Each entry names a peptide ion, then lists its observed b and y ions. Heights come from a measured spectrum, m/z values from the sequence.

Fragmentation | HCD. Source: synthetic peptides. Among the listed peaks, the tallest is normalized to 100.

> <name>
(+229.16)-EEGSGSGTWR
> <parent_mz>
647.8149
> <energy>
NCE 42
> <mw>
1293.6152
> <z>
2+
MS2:
(175.119,100) [y(1)]
(359.213,47) [b(1)]
(807.374,31) [y(8)]
(833.384,30) [b(7)]
(488.255,27) [b(2)]
(936.417,24) [y(9)]
(689.330,20) [b(5)]
(934.432,20) [b(8)]
(776.362,18) [b(6)]
(361.198,16) [y(2)]
(632.309,16) [b(4)]
(545.277,15) [b(3)]
(663.321,8) [y(6)]
(519.267,6) [y(4)]
(750.353,6) [y(7)]
(606.299,5) [y(5)]
(462.246,3) [y(3)]

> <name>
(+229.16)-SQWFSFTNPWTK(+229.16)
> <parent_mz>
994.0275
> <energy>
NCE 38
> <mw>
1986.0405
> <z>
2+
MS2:
(760.456,100) [y(4)]
(445.261,83) [b(2)]
(376.276,62) [y(1)]
(477.323,62) [y(2)]
(631.340,50) [b(3)]
(317.202,48) [b(1)]
(778.409,38) [b(4)]
(865.441,32) [b(5)]
(1227.600,29) [b(8)]
(874.498,16) [y(5)]
(1209.646,16) [y(8)]
(1012.509,15) [b(6)]
(1113.557,15) [b(7)]
(663.403,11) [y(3)]
(975.546,11) [y(6)]
(1122.615,7) [y(7)]
(1356.715,7) [y(9)]
(1542.794,3) [y(10)]
(1324.652,2) [b(9)]
(1510.732,2) [b(10)]

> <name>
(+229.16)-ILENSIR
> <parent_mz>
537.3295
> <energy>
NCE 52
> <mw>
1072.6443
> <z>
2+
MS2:
(175.119,100) [y(1)]
(343.254,92) [b(1)]
(456.338,53) [b(2)]
(585.381,51) [b(3)]
(699.424,19) [b(4)]
(288.203,13) [y(2)]
(489.278,13) [y(4)]
(375.235,8) [y(3)]
(731.405,5) [y(6)]
(618.321,4) [y(5)]
(786.456,3) [b(5)]

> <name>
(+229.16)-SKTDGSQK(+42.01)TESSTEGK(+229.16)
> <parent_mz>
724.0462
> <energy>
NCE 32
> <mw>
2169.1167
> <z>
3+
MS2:
(433.297,100) [y(2)]
(663.387,89) [y(4)]
(837.452,83) [y(6)]
(750.419,70) [y(5)]
(562.340,69) [y(3)]
(966.494,52) [y(7)]
(933.484,47) [b(7)]
(1067.542,46) [y(8)]
(552.298,41) [b(8)++]
(661.372,28) [b(4)]
(710.859,27) [b(11)++]
(805.425,22) [b(6)]
(376.276,18) [y(1)]
(1103.589,18) [b(8)]
(718.393,17) [b(5)]
(445.297,16) [b(2)]
(546.345,16) [b(3)]
(602.822,14) [b(9)++]
(667.344,13) [b(10)++]

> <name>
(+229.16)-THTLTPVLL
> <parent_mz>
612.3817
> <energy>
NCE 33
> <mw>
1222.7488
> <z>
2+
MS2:
(490.292,100) [b(7)++]
(783.456,100) [b(5)]
(392.232,89) [b(5)++]
(440.758,67) [b(6)++]
(245.186,48) [y(2)]
(682.409,47) [b(4)]
(441.307,27) [y(4)]
(979.577,25) [b(7)]
(569.324,22) [b(3)]
(341.708,16) [b(4)++]
(468.277,16) [b(2)]
(546.834,12) [b(8)++]
(542.355,5) [y(5)]
(132.102,4) [y(1)]
(331.218,3) [b(1)]
(344.254,1) [y(3)]
(880.509,1) [b(6)]
(1092.661,1) [b(8)]

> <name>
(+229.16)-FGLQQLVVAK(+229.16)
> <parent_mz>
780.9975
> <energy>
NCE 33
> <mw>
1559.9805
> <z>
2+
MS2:
(447.313,100) [y(2)]
(546.381,88) [y(3)]
(376.276,76) [y(1)]
(1015.614,72) [b(7)]
(803.461,70) [b(5)]
(645.450,67) [y(4)]
(916.545,62) [b(6)]
(675.403,56) [b(4)]
(547.344,53) [b(3)]
(377.239,50) [b(1)]
(758.534,47) [y(5)]
(1114.682,46) [b(8)]
(434.260,39) [b(2)]
(1185.719,38) [b(9)]
(886.592,35) [y(6)]
(1184.756,33) [y(9)]
(1014.651,29) [y(7)]
(1127.735,7) [y(8)]
(564.371,3) [y(8)++]

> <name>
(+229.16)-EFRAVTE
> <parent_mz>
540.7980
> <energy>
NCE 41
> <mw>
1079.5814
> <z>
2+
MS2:
(722.383,100) [y(6)]
(249.108,56) [y(2)]
(359.213,56) [b(1)]
(506.281,44) [b(2)]
(148.060,38) [y(1)]
(367.213,21) [b(4)++]
(467.271,15) [b(6)++]
(416.748,12) [b(5)++]
(575.315,8) [y(5)]
(733.419,6) [b(4)]

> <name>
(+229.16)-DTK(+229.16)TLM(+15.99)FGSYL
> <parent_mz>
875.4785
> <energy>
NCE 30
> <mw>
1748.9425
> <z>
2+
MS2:
(728.400,100) [b(9)++]
(582.839,73) [b(6)++]
(509.321,72) [b(5)++]
(345.197,63) [b(1)]
(809.931,61) [b(10)++]
(684.883,55) [b(8)++]
(656.373,44) [b(7)++]
(295.165,29) [y(2)]
(1017.634,17) [b(5)]
(904.550,13) [b(4)]
(803.503,12) [b(3)]
(446.245,11) [b(2)]
(586.287,11) [y(5)]
(1164.670,7) [b(6)]
(1405.760,5) [y(10)]
(382.197,4) [y(3)]
(733.323,3) [y(6)]
(1455.792,3) [b(9)]
(1311.738,1) [b(7)]

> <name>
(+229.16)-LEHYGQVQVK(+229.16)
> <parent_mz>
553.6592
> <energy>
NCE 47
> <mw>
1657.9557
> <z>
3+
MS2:
(472.297,100) [b(2)]
(376.276,48) [y(1)]
(609.356,44) [b(3)]
(343.254,27) [b(1)]
(305.182,25) [b(3)++]
(475.344,25) [y(2)]
(603.403,11) [y(3)]
(415.224,8) [b(5)++]
(386.713,4) [b(4)++]
(479.253,4) [b(6)++]
(829.441,4) [b(5)]
(702.471,3) [y(4)]
(772.419,3) [b(4)]

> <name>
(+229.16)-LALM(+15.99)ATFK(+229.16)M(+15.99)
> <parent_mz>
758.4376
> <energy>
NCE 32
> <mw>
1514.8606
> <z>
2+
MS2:
(343.254,100) [b(1)]
(414.291,100) [b(2)]
(527.375,80) [b(3)]
(675.915,80) [b(8)++]
(674.411,20) [b(4)]

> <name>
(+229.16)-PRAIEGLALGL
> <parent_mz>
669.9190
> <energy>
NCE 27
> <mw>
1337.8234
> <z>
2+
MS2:
(575.861,100) [b(9)++]
(519.319,51) [b(8)++]
(604.372,48) [b(10)++]
(483.800,10) [b(7)++]
(1037.630,10) [b(8)]
(189.123,9) [y(2)]
(398.748,9) [b(5)++]
(302.207,8) [y(3)]
(966.593,5) [b(7)]
(796.488,3) [b(5)]
(1150.715,3) [b(9)]
(132.102,2) [y(1)]
(373.245,2) [y(4)]
(427.258,2) [b(6)++]
(543.350,1) [y(6)]
(667.445,1) [b(4)]

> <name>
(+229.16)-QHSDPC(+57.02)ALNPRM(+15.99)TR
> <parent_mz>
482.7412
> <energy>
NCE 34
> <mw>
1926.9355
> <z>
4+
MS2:
(349.177,100) [b(4)++]
(616.305,40) [y(10)++]
(248.147,32) [b(2)++]
(358.229,24) [b(1)]
(291.664,19) [b(3)++]
(411.206,19) [y(10)+++]
(495.288,12) [b(2)]
(567.779,10) [y(9)++]
(697.347,9) [b(4)]
(487.764,8) [y(8)++]
(175.119,5) [y(1)]
(452.245,3) [y(7)++]
(477.719,3) [b(6)++]
(513.237,3) [b(7)++]
(397.703,2) [b(5)++]
(582.320,2) [b(3)]
(673.819,2) [y(11)++]
(717.335,2) [y(12)++]
(276.167,1) [y(2)]
(338.682,1) [y(5)++]
(395.703,1) [y(6)++]
(423.202,1) [y(3)]